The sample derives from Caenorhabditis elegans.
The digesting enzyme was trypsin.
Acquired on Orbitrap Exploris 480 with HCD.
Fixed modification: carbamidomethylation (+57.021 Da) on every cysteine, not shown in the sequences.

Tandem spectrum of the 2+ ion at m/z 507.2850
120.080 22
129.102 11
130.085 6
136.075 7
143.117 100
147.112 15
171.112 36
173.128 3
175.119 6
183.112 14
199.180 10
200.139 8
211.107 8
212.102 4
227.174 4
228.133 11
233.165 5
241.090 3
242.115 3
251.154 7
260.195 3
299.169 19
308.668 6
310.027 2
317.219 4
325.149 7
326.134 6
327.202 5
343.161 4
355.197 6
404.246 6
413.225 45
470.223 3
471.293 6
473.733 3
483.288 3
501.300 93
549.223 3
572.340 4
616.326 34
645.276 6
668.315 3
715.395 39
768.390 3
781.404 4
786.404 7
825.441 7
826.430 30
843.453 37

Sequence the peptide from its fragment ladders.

The precursor's neutral mass is 1012.555 Da, given m/z 507.2850 and charge 2+.

y ladder, read from the C-terminal end, beginning with water plus a proton (19.018):
y1 147.112: +128.094 = K
y2 260.195: +113.083 = L/I
y3 317.219: +57.024 = G
y4 404.246: +87.027 = S
y5 501.300: +97.054 = P
y6 616.326: +115.026 = D
y7 715.395: +99.069 = V
y8 843.453: +128.058 = Q
Last y ion to MH+: 170.11 = tentatively A + V, or G + L/I, order unknown

b-ion series, N-terminus onward, starting at 1.007 (a proton):
b2 171.112: +170.105 = tentatively A + V, or G + L/I, order unknown
b3 299.169: +128.057 = Q

So far the sequence reads <170.105>QVDPSGLK, with masses in place of the unread parts. Any L could be I.

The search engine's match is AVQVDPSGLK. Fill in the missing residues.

AV accounts for the 170.105 gap (calc. 170.106).
The peptide's calculated mass is 1012.555 Da.

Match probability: 99%
Assignments:
129.102,y1-18
130.085,y1-17
143.117,a2
147.112,y1
171.112,b2
200.139,int VQ-28
228.133,int VQ
242.115,int PSG
251.154,y5(2+)
260.195,y2
299.169,b3
308.668,y6(2+)
317.219,y3
327.202,int VQV
343.161,int QVD
355.197,int PSGL
404.246,y4
413.225,y8-18(2+)
483.288,y5-18
501.300,y5
616.326,y6
715.395,y7
825.441,y8-18
826.430,y8-17
843.453,y8